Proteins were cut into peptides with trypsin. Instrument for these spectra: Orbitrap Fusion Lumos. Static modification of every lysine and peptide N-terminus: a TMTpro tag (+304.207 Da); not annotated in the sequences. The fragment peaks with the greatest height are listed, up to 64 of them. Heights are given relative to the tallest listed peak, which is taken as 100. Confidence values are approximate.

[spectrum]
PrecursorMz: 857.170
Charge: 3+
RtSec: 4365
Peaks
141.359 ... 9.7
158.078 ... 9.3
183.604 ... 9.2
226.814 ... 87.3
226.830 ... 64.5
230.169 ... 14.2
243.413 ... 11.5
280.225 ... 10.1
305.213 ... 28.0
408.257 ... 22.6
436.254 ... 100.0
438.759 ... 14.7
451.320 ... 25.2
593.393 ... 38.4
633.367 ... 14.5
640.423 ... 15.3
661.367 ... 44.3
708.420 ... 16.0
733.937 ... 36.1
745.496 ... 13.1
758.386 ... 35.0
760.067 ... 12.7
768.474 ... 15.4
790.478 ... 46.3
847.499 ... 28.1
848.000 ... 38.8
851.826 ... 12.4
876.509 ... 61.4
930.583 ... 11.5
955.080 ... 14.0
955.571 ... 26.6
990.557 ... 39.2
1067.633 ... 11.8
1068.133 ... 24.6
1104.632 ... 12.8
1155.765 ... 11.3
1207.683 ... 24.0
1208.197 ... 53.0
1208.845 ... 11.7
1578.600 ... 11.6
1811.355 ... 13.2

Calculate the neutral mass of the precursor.
Multiplying (m/z − 1.00728) by 3 gives a neutral mass of 2568.488 Da.

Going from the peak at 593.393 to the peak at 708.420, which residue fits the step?
Gap: 115.027 | Match: aspartate (D) | Residue mass: 115.027

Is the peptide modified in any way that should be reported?
No, nothing to report.

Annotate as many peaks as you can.
305.213 (cleaved tag) | 408.257 (a1) | 436.254 (b1) | 438.759 (y6^2) | 451.320 (y1) | 593.393 (y3) | 633.367 (a3) | 661.367 (b3) | 708.420 (y4) | 733.937 (b7^2) | 768.474 (y9^2) | 790.478 (b8^2) | 847.499 (b9^2) | 848.000 (b9^2 isotope) | 876.509 (y6) | 955.080 (y12^2) | 990.557 (y7) | 1067.633 (y14^2) | 1068.133 (y14^2 isotope)

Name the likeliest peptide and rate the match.
1. MPQPYIKLNPADAAK (secure, 99%)

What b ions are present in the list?
b1, b3, b7, b8 and b9.

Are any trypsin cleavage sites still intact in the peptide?
1: after K7.

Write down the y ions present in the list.
y1, y3, y4, y6, y7, y9, y12 and y14.

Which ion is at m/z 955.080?
The peak at m/z 955.080 is y12^2: the last 12 residues (PYIKLNPADAAK), charge 2+.